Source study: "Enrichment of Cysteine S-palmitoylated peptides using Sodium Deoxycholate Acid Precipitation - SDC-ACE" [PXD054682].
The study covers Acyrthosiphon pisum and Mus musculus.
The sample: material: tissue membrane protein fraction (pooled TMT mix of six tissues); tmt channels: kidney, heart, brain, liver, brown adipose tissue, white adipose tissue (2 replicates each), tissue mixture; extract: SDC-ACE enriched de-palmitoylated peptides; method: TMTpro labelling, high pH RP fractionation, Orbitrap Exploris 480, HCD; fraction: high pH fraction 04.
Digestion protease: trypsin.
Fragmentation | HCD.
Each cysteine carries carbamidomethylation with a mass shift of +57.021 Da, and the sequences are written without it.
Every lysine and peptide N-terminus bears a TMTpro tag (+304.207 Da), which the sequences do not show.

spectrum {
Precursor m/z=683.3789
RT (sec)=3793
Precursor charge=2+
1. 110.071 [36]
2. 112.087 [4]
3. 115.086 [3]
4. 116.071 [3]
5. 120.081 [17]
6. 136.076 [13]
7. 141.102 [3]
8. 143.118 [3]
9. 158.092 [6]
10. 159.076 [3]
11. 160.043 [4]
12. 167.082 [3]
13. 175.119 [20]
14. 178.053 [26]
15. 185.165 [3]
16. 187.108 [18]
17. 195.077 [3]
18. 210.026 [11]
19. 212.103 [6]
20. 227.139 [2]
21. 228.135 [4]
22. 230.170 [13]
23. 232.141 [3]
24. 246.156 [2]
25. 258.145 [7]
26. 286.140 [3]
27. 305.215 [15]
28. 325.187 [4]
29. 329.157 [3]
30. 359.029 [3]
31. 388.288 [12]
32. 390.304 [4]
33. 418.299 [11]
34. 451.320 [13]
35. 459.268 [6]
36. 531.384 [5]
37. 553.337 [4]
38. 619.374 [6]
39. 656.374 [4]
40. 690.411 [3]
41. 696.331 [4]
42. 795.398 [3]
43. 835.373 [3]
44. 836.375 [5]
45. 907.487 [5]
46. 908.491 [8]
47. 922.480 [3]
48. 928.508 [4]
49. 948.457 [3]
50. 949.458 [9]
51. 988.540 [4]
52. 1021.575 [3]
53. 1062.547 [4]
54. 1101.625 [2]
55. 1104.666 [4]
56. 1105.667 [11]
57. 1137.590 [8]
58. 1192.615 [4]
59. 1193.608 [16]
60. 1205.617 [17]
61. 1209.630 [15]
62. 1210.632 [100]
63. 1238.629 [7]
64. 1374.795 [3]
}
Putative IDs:
1. LICSELNGR | probable, 90%
Mods: only the fixed ones | Molecular formula: C51[13C]7H101N15[15N]2O18S | Monoisotopic mass: 1364.7407 Da | Precursor error: +1.9 ppm | Intensity explained: 16% | Species: Mus musculus | Observed mass: 1364.743 Da
Matched peaks:
175.119,y1
305.215,cleaved tag
418.299,b1
459.268,y4
158.092,y1-17
907.487,b5
531.384,b2
112.087,R-17 immonium
390.304,a1
948.457,y8
329.157,y3-17
835.373,y7
232.141,y2